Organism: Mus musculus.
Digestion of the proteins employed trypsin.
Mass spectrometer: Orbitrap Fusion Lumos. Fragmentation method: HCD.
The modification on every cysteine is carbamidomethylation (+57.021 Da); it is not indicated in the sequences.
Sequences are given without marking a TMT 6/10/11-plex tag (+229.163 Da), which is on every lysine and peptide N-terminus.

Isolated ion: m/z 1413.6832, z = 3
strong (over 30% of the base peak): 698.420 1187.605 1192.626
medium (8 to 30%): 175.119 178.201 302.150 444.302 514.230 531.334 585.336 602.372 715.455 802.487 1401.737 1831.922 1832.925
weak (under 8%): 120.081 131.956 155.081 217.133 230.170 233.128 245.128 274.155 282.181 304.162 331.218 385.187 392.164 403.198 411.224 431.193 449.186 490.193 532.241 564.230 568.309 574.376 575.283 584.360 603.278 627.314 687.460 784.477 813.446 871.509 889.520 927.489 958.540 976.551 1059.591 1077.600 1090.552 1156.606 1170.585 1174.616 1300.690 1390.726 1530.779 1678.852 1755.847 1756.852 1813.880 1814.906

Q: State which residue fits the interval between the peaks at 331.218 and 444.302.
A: With a residue mass of 113.084, leucine or isoleucine (L/I) matches the gap of 113.084.

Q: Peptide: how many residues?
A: 37 residues.

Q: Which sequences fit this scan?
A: {"TLSAISSSTDPTSYDGFGPFM[Oxidation]PGFETIPYNDLPALER": "99%"}

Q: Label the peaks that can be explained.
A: [(1187.605, "y10"), (1192.626, "b10"), (698.420, "y6"), (585.336, "y5"), (715.455, "b5"), (602.372, "b4"), (1832.925, "y16 iso1"), (1831.922, "y16"), (802.487, "b6"), (531.334, "b3"), (302.150, "int. FGP"), (175.119, "y1"), (1401.737, "y12"), (444.302, "b2"), (1300.690, "y11"), (490.193, "int. PYND"), (431.193, "int. PGFE"), (155.081, "int. GP"), (331.218, "b1"), (392.164, "int. PFM[Oxidation]"), (568.309, "y5-NH3"), (976.551, "b8"), (871.509, "b7-H2O"), (1530.779, "y13"), (1077.600, "b9"), (889.520, "b7"), (217.133, "int. PF-CO"), (1174.616, "b10-H2O"), (958.540, "b8-H2O"), (1170.585, "y10-NH3"), (120.081, "F immonium"), (813.446, "y7"), (1390.726, "b12"), (927.489, "y8"), (449.186, "int. GPFM[Oxidation]"), (687.460, "a5"), (230.170, "intact tag"), (245.128, "int. PF"), (1059.591, "b9-H2O"), (584.360, "b4-H2O"), (1756.852, "b15 iso1"), (1090.552, "y9"), (574.376, "a4"), (784.477, "b6-H2O"), (304.162, "y2"), (1814.906, "y16-NH3"), (564.230, "int. PTSYD"), (282.181, "int. LPA"), (603.278, "int. PYNDL"), (411.224, "int. PALE"), (1755.847, "b15"), (532.241, "int. PGFET")]

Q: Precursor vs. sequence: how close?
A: From the calculated m/z, 1413.6821, an error of +0.8 ppm follows.

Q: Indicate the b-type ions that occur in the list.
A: b1, b2, b3, b4, b5, b6, b7, b8, b9, b10, b12 and b15.